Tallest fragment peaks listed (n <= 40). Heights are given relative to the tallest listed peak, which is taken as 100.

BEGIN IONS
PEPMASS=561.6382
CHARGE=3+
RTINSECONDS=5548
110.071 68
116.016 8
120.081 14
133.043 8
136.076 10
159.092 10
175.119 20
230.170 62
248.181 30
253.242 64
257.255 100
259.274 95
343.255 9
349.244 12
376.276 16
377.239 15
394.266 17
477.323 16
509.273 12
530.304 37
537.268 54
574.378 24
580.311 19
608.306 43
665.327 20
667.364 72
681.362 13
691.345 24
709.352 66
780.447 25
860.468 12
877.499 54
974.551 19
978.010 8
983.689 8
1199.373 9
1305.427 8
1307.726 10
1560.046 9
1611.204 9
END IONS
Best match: [TMT6plex]-FC[Carbamidomethyl]ATPPIHGNLAR (confidence 99%)
Elemental formula: C72[13C]4H120N21[15N]O19S
Calculated monoisotopic mass: 1681.8925 Da
Precursor mass error: +0.1 ppm
Explained intensity: 57%
Bond coverage: 9 of 12
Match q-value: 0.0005
Source protein: Sorbitol dehydrogenase (MGAL_10B043814, A0A8B6C0Z1)
Location: 115-127
Order not shown by the fragments: G9-A12
Interpreted peaks: 667.364 -> y6, 110.071 -> H immonium, 709.352 -> b4, 230.170 -> tag ion, 537.268 -> b2, 877.499 -> y8, 608.306 -> b3, 530.304 -> y5, 780.447 -> y7, 691.345 -> b4-H2O, 175.119 -> y1, 580.311 -> a3, 974.551 -> y9, 377.239 -> b1, 120.081 -> F immonium, 681.362 -> a4, 509.273 -> a2, 860.468 -> y8-NH3, 349.244 -> a1, 133.043 -> C(cam) immonium

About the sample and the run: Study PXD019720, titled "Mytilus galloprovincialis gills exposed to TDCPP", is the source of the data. The sample originates from Mytilus galloprovincialis. Sample details: run type: fraction series; material: gills; mixed conditions: control, solvent control (acetone) and TDCPP 10 µg/L at 7 and 28 days; extract: high pH reversed-phase peptide fraction; fraction: fraction 8. The proteins had been digested by trypsin. Source instrument: LTQ Orbitrap Elite.